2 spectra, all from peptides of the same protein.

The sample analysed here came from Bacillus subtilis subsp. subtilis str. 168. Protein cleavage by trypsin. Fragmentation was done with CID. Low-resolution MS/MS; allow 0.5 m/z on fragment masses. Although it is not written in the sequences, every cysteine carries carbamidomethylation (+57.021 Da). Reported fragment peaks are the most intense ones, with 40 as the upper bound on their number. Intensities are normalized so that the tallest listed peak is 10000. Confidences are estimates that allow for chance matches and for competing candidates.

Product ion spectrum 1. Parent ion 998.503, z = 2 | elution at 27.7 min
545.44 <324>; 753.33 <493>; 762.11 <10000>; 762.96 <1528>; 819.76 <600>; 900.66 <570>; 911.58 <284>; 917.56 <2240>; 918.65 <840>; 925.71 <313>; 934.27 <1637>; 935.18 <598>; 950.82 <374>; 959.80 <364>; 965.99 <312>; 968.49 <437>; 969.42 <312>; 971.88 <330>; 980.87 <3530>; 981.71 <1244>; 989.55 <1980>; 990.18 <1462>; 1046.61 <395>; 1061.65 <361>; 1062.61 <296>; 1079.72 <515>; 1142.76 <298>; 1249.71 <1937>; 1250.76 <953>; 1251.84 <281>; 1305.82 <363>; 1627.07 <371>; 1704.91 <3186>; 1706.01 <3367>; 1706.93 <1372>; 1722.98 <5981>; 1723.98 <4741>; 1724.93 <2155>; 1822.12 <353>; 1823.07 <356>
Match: EKTDSLYIEGVSERDVR (prob. 99%)
Matched peaks:
545.44	y4+
917.56	y8+
1046.61	y9+
762.11	y13++
934.27	y16++
950.82	b8+
1079.72	b9+
1722.98	b15+
1822.12	b16+
911.58	b16++
900.66	y8-NH3+
1142.76	y10-NH3+
1061.65	b9-H2O+
1704.91	b15-H2O+
989.55	prec-H2O++
918.65	y8+ iso1
1706.01	b15-H2O+ iso1
1723.98	b15+ iso1
1823.07	b16+ iso1

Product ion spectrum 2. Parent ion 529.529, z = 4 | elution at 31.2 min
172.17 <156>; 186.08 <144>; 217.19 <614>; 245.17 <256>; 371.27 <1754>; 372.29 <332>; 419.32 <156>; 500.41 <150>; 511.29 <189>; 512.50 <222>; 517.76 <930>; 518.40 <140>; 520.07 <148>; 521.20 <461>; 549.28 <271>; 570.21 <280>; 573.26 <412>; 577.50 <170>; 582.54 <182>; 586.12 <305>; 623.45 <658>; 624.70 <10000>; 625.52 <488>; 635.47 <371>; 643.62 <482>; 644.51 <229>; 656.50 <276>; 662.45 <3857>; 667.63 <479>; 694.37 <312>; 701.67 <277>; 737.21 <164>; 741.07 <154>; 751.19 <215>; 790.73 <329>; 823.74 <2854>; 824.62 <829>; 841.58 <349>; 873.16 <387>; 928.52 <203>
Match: MIYKVFYQEKADEVPVR (prob. 99%)
Matched peaks:
371.27	y3+
586.12	y10++
667.63	y11++
790.73	y13++
570.21	y14+++
624.70	y15+++
662.45	y16+++
245.17	b2+
635.47	b5+
701.67	b11++
823.74	b13++
873.16	b14++
928.52	b7-NH3+
217.19	a2+
372.29	y3+ iso1

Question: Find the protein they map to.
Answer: DNA-directed RNA polymerase subunit epsilon (rpoY, O31718).

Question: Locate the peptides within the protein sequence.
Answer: MIYKVFYQEKADEVPVR (1-17), EKTDSLYIEGVSERDVR (18-34).

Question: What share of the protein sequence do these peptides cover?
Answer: They cover 34 of 69 residues (49%).